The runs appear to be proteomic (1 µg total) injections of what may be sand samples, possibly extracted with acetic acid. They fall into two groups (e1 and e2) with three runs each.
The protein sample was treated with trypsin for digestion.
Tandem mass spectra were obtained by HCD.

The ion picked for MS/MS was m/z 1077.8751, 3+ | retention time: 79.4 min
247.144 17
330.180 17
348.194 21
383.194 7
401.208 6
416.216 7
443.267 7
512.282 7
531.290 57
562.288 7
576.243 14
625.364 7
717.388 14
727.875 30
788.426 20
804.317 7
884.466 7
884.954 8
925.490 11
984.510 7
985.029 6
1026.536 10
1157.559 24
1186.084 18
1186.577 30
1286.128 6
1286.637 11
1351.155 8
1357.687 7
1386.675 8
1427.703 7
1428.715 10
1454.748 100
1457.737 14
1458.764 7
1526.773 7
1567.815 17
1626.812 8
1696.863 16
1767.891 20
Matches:
1) VFTLAESLGGC[Carbamidomethyl]ESLAELPSIMTHASVPSATR [very high]
Chemical formula: C139H227N37O47S2; Monoisotopic mass: 3230.5951 Da; Cleavages seen: 16 of 30; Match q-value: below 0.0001; Measured neutral mass: 3230.603 Da; Order taken from the database: V1-F2, L4-E6, S7-L8, G9-E12, S13-L14, S19-I20, S25-V26, P27-R31
Assigned peaks:
247.144: b2
330.180: b3-H2O
348.194: b3
443.267: b4-H2O
531.290: y5
717.388: y7
727.875: y14^2+
788.426: y8
884.466: y17^2+
925.490: y9
984.510: y19^2+
1026.536: y10
1157.559: y11
1186.084: y23^2+
1186.577: y23^2+ isotope
1286.128: y25^2+
1286.637: y25^2+ isotope
1351.155: b26^2+
1357.687: y13
1454.748: y14
1567.815: y15
1696.863: y16
1767.891: y17